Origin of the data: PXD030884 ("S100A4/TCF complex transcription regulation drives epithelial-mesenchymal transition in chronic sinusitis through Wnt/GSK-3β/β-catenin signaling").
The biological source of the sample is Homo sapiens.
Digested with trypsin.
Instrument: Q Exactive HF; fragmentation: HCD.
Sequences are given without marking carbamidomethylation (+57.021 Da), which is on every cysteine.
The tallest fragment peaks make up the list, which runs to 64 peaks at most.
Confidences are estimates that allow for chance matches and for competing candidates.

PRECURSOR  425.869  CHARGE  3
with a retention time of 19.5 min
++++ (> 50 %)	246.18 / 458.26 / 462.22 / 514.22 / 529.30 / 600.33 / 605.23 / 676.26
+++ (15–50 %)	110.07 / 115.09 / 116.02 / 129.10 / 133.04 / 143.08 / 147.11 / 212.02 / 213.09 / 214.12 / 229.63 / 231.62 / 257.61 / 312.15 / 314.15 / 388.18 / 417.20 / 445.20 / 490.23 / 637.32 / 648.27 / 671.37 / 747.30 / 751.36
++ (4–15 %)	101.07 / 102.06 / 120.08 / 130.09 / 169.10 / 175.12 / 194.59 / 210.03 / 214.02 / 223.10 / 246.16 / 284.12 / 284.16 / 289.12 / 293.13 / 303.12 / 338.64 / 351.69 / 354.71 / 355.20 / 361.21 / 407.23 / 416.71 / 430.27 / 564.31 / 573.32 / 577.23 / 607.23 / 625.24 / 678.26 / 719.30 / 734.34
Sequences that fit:
1. RACGCAAAPDVK (confident, 99%)
Formula: C50H86N18O17S2; Intensity explained: 61%; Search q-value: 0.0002; Source protein: Tenascin (TNC, P24821); Position in protein: 109-120; Observed mass: 1274.585 Da; Residues the ladder does not order: R1-C3
Peak labels: 115.09 AA-28 internal, 129.10 y1-18, 130.09 y1-17, 133.04 immonium C(cam), 143.08 AA internal, 147.11 y1, 169.10 AP internal, 194.59 b3^2, 213.09 PD internal, 214.12 AAA internal, 223.10 b4^2, 229.63 y4^2, 246.18 y2, 284.12 APD internal, 303.12 b5^2, 312.15 PDV internal, 338.64 b6^2, 361.21 y3, 388.18 b3, 417.20 a4, 445.20 b4, 458.26 y4, 529.30 y5, 577.23 a5, 600.33 y6, 605.23 b5, 648.27 a6, 671.37 y7, 676.26 b6, 719.30 a7, 747.30 b7